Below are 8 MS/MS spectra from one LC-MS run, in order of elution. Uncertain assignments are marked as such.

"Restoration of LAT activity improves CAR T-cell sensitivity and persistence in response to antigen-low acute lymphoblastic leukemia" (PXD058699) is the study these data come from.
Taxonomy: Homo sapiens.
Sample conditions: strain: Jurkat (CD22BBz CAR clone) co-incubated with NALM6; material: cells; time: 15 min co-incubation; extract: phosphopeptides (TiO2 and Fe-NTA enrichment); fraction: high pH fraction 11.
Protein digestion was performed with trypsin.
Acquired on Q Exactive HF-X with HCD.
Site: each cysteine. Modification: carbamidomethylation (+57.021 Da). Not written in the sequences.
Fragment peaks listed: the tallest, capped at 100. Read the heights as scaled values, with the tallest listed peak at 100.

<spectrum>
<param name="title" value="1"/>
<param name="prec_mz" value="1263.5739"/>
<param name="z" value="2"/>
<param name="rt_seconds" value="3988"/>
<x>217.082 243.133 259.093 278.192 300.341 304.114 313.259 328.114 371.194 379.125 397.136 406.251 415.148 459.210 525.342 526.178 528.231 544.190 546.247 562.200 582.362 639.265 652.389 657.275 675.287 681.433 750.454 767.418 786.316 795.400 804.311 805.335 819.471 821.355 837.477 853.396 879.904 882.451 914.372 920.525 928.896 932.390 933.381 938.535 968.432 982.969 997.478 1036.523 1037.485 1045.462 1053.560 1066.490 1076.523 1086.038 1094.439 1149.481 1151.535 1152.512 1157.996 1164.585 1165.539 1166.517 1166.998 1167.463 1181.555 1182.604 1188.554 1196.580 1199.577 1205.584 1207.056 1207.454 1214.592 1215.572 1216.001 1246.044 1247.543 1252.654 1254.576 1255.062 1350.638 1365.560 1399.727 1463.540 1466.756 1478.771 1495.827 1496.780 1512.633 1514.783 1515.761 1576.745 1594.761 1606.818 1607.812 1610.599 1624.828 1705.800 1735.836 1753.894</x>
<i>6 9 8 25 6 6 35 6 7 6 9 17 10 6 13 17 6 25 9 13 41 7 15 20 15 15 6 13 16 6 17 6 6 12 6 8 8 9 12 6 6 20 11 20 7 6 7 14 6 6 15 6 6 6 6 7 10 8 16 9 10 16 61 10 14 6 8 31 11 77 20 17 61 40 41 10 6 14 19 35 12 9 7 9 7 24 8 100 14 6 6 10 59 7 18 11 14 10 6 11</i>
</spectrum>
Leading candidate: EESSELEQPFAQDTSS[+79.9663]VGPDR[+6.0201]K[+4.0251]
Match confidence: 85%
Other contenders: EESSELEQPFAQDTS[+79.9663]SVGPDR[+6.0201]K[+4.0251], 10%
Ion assignments for the leading candidate: 313.259 is y2; 525.342 is y4; 582.362 is y5; 681.433 is y6; 1036.523 is y9; 1151.535 is y10; 1350.638 is y12; 1594.761 is y14; 982.969 is y17++; 259.093 is b2; 562.200 is b5; 675.287 is b6; 932.390 is b8; 1247.543 is b11; 750.454 is y7-H3PO4; 837.477 is y8-H3PO4; 938.535 is y9-H3PO4; 1053.560 is y10-H3PO4; 1252.654 is y12-H3PO4; 1399.727 is y13-H3PO4; 1496.780 is y14-H3PO4; 1576.745 is y14-H2O; 1624.828 is y15-H3PO4; 1705.800 is y15-NH3; 853.396 is y15-NH3++; 1753.894 is y16-H3PO4; 328.114 is b3-H2O; 415.148 is b4-H2O; 544.190 is b5-H2O; 657.275 is b6-H2O; 786.316 is b7-H2O; 914.372 is b8-H2O; 1214.592 is precursor-H3PO4++; 1254.576 is precursor-H2O++; 1255.062 is precursor-NH3++; 217.082 is int ES; 243.133 is int EL; 304.114 is int ESS; 371.194 is int LEQ; 459.210 is int SELE

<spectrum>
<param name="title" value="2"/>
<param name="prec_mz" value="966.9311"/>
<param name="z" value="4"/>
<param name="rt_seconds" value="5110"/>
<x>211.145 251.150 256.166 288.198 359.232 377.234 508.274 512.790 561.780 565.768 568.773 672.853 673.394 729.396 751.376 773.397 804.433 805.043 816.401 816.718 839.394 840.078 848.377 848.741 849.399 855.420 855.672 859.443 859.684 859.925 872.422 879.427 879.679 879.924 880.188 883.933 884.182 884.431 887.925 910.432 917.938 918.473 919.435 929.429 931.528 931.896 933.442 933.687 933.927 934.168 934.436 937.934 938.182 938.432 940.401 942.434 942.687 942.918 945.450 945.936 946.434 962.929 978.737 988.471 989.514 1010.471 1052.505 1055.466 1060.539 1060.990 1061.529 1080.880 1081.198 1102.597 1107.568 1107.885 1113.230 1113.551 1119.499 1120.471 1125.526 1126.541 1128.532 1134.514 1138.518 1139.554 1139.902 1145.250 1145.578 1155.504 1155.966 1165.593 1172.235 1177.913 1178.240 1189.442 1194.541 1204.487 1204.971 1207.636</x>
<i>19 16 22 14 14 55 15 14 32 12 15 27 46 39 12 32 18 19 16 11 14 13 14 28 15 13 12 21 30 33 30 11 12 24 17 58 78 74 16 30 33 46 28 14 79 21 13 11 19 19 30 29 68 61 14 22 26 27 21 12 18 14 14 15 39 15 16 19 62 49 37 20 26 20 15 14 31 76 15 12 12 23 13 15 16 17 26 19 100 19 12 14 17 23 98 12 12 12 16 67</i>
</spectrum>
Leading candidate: ANTSGDFEK[+4.0251]DDDAY[+79.9663]K[+4.0251]TEDSDDIHFEPVVQMPEK[+4.0251]
Match confidence: 40%
Other contenders: ANTS[+79.9663]GDFEK[+4.0251]DDDAYK[+4.0251]TEDSDDIHFEPVVQMPEK[+4.0251], 30%; ANT[+79.9663]SGDFEK[+4.0251]DDDAYK[+4.0251]TEDSDDIHFEPVVQMPEK[+4.0251], 10%
Ion assignments for the leading candidate: 377.234 is y3; 508.274 is y4; 931.528 is y8; 1207.636 is y10; 672.853 is y11++; 729.396 is y12++; 887.925 is y15++; 945.450 is y16++; 1126.541 is y19++; 751.376 is y19+++; 978.737 is b25+++; 879.427 is y15-NH3++; 942.434 is precursor-H3PO4++++; 879.924 is y15-NH3++ 13C; 942.687 is precursor-H3PO4++++ 13C

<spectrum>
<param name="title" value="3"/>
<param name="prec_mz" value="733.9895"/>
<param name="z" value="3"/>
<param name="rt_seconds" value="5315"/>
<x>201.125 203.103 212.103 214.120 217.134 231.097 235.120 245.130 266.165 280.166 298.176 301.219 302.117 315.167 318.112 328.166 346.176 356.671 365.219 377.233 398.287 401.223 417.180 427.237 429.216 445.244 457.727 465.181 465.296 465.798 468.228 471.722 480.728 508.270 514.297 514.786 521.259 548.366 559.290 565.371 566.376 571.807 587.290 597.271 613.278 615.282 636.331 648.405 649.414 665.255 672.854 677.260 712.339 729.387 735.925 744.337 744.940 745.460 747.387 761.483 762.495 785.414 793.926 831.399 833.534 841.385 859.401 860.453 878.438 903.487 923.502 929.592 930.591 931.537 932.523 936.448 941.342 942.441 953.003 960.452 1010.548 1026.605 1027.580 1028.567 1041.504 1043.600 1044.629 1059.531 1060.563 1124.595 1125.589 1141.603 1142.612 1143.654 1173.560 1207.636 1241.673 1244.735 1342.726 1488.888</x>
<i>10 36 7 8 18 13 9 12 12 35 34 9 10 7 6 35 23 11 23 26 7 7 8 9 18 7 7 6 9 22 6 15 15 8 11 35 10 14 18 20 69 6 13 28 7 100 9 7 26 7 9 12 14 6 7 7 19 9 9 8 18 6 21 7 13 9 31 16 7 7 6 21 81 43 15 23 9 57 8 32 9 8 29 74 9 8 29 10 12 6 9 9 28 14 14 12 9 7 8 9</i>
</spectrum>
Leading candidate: TEDS[+79.9663]DDIHFEPVVQMPEK[+4.0251]
Match confidence: 85%
Ion assignments: 377.233 is y3; 508.270 is y4; 636.331 is y5; 931.537 is y8; 1060.563 is y9; 1207.636 is y10; 672.854 is y11++; 729.387 is y12++; 231.097 is b2; 936.448 is y16-H3PO4++; 203.103 is a2

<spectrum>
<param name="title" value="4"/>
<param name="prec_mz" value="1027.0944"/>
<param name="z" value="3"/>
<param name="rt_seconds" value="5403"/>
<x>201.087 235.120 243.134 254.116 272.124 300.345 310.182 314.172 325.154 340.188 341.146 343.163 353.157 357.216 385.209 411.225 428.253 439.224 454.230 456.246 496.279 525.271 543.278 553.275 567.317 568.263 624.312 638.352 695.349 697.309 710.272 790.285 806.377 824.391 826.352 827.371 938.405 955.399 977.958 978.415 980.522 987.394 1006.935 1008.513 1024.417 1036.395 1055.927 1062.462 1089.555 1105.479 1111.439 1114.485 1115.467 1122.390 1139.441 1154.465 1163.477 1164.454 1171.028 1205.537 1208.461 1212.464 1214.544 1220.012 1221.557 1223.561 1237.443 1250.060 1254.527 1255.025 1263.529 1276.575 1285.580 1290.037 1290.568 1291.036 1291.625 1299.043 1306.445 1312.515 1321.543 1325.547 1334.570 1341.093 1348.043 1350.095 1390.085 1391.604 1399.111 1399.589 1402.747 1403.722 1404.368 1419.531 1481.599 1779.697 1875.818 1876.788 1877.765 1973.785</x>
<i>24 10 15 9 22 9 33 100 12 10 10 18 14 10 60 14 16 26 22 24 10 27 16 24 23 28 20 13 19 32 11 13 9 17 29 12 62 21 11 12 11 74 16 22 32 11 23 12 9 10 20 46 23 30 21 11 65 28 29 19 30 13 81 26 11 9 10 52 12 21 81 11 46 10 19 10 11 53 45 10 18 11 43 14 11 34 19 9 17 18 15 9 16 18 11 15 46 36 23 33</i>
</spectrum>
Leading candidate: ALEAASLSQHPPSLCIS[+79.9663]DS[+79.9663]EEEEEER[+6.0201]
Match confidence: 98%
Ion assignments: 310.182 is y2; 439.224 is y3; 568.263 is y4; 697.309 is y5; 826.352 is y6; 955.399 is y7; 1122.390 is y8; 1237.443 is y9; 1036.395 is y16++; 1212.464 is y19++; 1312.515 is y21++; 1348.043 is y22++; 314.172 is b3; 385.209 is b4; 456.246 is b5; 543.278 is b6; 1008.513 is b10; 1402.747 is b14; 1024.417 is y8-H3PO4; 1139.441 is y9-H3PO4; 1306.445 is y10-H3PO4; 1419.531 is y11-H3PO4; 710.272 is y11-H3PO4++; 790.285 is y12-H3PO4++; 1779.697 is y14-H3PO4; 1973.785 is y16-H3PO4; 987.394 is y16-H3PO4++; 1055.927 is y17-H3PO4++; 1163.477 is y19-H3PO4++; 1220.012 is y20-H3PO4++; 1263.529 is y21-H3PO4++; 1299.043 is y22-H3PO4++; 1334.570 is y23-H3PO4++; 525.271 is b6-H2O; 638.352 is b7-H2O; 357.216 is a4; 428.253 is a5; 980.522 is a10; 201.087 is int EA; 235.120 is int HP; 243.134 is int LE; 254.116 is int EAA-H2O; 272.124 is int EAA; 353.157 is int SQH

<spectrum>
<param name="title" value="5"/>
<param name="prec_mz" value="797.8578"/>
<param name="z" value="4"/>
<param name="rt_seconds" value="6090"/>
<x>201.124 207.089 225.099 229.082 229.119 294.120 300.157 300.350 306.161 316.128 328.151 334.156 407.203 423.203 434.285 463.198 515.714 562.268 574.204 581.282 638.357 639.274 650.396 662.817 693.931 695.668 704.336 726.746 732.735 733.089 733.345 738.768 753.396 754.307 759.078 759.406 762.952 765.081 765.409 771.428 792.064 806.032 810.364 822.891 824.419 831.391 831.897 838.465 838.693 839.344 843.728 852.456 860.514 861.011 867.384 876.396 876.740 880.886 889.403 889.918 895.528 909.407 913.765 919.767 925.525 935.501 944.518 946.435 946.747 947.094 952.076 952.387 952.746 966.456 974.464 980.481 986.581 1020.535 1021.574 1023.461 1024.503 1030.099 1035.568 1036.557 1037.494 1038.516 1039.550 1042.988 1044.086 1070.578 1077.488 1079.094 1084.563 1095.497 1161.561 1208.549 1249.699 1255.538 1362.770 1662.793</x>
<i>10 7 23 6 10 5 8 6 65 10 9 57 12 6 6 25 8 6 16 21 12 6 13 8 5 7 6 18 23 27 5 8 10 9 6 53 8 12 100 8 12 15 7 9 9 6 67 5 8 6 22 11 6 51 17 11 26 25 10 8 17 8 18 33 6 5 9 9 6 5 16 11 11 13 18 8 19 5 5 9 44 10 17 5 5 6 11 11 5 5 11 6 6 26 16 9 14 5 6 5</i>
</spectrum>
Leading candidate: FWEVISDEHGIDPTGT[+79.9663]YHGDSDLQLDR[+6.0201]
Match confidence: 70%
Other contenders: FWEVISDEHGIDPT[+79.9663]GTYHGDSDLQLDR[+6.0201], 30%
Ion assignments for the leading candidate: 650.396 is y5; 852.456 is y7; 1024.503 is y9; 1161.561 is y10; 581.282 is y10++; 662.817 is y11++; 880.886 is y15++; 1023.461 is y18++; 838.693 is y22+++; 876.396 is y23+++; 909.407 is y24+++; 334.156 is b2; 463.198 is b3; 562.268 is b4; 704.336 is y12-H3PO4++; 1662.793 is y15-H3PO4; 831.897 is y15-H3PO4++; 889.403 is y16-H3PO4++; 974.464 is y18-H3PO4++; 1042.988 is y19-H3PO4++; 1208.549 is y22-H3PO4++; 306.161 is a2; 423.203 is int HGID

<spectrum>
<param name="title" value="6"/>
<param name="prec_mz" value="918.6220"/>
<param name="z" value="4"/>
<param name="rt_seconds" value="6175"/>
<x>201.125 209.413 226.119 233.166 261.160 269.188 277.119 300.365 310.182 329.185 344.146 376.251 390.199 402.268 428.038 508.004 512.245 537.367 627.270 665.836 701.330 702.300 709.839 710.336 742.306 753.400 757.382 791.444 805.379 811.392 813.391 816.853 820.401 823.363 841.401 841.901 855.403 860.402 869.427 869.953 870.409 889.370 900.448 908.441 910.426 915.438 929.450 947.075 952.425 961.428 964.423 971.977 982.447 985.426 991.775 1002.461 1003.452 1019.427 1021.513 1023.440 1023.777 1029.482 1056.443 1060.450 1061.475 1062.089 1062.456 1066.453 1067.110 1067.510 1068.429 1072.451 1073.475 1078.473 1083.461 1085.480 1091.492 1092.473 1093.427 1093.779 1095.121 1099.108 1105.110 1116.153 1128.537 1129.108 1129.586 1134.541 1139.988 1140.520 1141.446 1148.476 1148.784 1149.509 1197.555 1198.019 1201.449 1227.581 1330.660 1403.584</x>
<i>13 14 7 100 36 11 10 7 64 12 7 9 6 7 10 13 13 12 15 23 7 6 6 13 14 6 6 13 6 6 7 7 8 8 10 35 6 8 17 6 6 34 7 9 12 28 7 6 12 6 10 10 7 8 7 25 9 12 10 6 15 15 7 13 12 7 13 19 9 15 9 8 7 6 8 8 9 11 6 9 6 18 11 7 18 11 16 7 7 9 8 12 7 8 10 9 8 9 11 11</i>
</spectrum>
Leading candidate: LFEDDDS[+79.9663]NEK[+4.0251]LFDEEEDSS[+79.9663]EK[+4.0251]LFDDSDER[+6.0201]
Match confidence: 55%
Other contenders: LFEDDDS[+79.9663]NEK[+4.0251]LFDEEEDS[+79.9663]SEK[+4.0251]LFDDSDER[+6.0201], 35%
Ion assignments for the leading candidate: 310.182 is y2; 512.245 is y4; 627.270 is y5; 742.306 is y6; 889.370 is y7; 1002.461 is y8; 816.853 is y13++; 1141.446 is y18++; 1198.019 is y19++; 261.160 is b2; 390.199 is b3; 985.426 is y8-NH3; 710.336 is y12-H3PO4++; 961.428 is y16-H3PO4++; 1092.473 is y18-H3PO4++; 1072.451 is b18-H3PO4++; 233.166 is a2

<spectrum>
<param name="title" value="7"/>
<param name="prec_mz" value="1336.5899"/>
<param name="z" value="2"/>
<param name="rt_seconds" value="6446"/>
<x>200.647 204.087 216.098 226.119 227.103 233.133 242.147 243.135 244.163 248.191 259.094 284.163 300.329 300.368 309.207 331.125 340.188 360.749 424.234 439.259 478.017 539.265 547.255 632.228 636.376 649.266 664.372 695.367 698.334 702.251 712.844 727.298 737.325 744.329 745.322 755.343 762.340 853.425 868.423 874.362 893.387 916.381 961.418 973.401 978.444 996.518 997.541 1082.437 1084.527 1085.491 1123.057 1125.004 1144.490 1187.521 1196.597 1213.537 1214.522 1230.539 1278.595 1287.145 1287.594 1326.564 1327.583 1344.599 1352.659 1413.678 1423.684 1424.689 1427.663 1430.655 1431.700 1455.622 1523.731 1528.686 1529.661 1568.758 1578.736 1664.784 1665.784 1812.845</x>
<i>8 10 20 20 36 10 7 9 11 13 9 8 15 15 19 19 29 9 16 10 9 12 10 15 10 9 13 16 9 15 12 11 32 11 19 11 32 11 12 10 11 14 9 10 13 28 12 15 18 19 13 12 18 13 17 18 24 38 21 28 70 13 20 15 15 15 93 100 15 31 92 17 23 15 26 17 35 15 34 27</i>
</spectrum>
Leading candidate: SQDFGNLFSFPSYSQK[+4.0251]S[+79.9663]EDDSAK[+4.0251]
Match confidence: 70%
Other contenders: SQDFGNLFSFPSYS[+79.9663]QK[+4.0251]SEDDSAK[+4.0251], 30%
Ion assignments for the leading candidate: 309.207 is y3; 424.234 is y4; 539.265 is y5; 1529.661 is y13; 216.098 is b2; 331.125 is b3; 649.266 is b6; 762.340 is b7; 1327.583 is b12; 737.325 is y7-H3PO4; 1084.527 is y10-H3PO4; 1431.700 is y13-H3PO4; 1578.736 is y14-H3PO4; 1665.784 is y15-H3PO4; 1812.845 is y16-H3PO4; 632.228 is b6-NH3; 744.329 is b7-H2O; 745.322 is b7-NH3; 978.444 is b9-H2O; 1287.594 is precursor-H3PO4++; 695.367 is int PSYSQK[+4.0251]

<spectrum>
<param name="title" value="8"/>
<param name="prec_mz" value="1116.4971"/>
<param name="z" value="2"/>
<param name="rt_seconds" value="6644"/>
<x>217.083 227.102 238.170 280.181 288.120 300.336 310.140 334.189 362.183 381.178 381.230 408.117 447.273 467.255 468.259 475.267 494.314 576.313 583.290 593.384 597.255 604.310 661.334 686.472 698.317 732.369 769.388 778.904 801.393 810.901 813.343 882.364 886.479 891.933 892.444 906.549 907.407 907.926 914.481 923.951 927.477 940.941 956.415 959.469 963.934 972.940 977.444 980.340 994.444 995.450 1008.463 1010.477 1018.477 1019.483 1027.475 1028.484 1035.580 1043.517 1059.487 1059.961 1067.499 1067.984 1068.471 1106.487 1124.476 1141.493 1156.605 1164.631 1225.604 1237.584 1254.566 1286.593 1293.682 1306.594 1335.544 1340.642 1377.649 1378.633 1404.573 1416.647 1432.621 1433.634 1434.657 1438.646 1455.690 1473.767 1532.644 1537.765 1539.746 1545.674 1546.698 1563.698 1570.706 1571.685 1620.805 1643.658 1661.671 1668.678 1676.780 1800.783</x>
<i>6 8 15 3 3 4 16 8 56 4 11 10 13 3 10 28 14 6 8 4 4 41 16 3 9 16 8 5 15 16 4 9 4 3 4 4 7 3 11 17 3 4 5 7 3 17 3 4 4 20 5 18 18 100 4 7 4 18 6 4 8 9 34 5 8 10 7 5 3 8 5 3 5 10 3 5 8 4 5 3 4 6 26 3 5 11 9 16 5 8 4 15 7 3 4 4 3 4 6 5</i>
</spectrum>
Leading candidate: SEAPET[+79.9663]PM[+15.9949]EEEAELVLTEK[+4.0251]
Match confidence: 99%
Ion assignments: 280.181 is y2; 381.230 is y3; 494.314 is y4; 593.384 is y5; 906.549 is y8; 1164.631 is y10; 1293.682 is y11; 1537.765 is y13; 769.388 is y13++; 972.940 is y16++; 1008.463 is y17++; 217.083 is b2; 288.120 is b3; 1473.767 is y13-CH4SO; 1620.805 is y14-H3PO4; 810.901 is y14-H3PO4++; 923.951 is y16-H3PO4++; 940.941 is y16-CH4SO++; 963.934 is y16-H2O++; 959.469 is y17-H3PO4++; 597.255 is b6-H3PO4